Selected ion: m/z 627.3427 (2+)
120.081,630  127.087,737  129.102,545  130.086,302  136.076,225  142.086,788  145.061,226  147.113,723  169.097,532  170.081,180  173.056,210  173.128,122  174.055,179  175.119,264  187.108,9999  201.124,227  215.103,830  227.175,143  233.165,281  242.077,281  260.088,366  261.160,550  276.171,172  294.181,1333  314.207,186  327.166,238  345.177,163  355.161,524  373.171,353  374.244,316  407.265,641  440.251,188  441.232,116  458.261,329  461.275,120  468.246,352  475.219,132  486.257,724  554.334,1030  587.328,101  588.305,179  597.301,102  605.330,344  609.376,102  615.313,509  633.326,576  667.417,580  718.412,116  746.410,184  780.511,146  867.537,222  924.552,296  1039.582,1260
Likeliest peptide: DVDGSLLFIFK
Match confidence: very strong
Molecular formula: C60H92N12O17
Monoisotopic mass: 1252.6703 Da
Error: +0.4 ppm
Bond coverage: 8 of 10
From protein: Motile sperm domain-containing protein 2-like (LOC118281058, A0A2H1WZP6)
Taxon: Spodoptera frugiperda
Observed mass: 1252.671 Da
Order taken from the database: D1-V2, S5-L6
Identified fragments: 120.081 is F immonium, 129.102 is y1-H2O, 130.086 is y1-NH3, 145.061 is GS internal, 147.113 is y1, 173.056 is DG internal, 173.128 is SL-CO internal, 187.108 is a2, 201.124 is SL internal, 215.103 is b2, 227.175 is LL internal, 233.165 is LF-CO internal, 242.077 is DGS-H2O internal, 260.088 is DGS internal, 261.160 is LF internal, 276.171 is y2-H2O, 294.181 is y2, 314.207 is SLL internal, 373.171 is DGSL internal, 374.244 is LLF internal, 407.265 is y3, 461.275 is SLLF internal, 554.334 is y4, 667.417 is y5, 867.537 is y7, 924.552 is y8, 1039.582 is y9

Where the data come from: The study's record names Spodoptera frugiperda and Trichoplusia ni. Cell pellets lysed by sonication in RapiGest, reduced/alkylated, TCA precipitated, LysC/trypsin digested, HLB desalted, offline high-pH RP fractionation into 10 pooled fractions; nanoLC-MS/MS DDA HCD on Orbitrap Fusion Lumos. Sample conditions: strain: Sf21; material: cells; extract: tryptic peptides, high pH reversed-phase prefractionated; method: MaxQuant Andromeda peak list, HCD FTMS. Cleavage enzyme: trypsin. Fragment peaks have been charge-reduced to 1+ wherever their charge could be determined.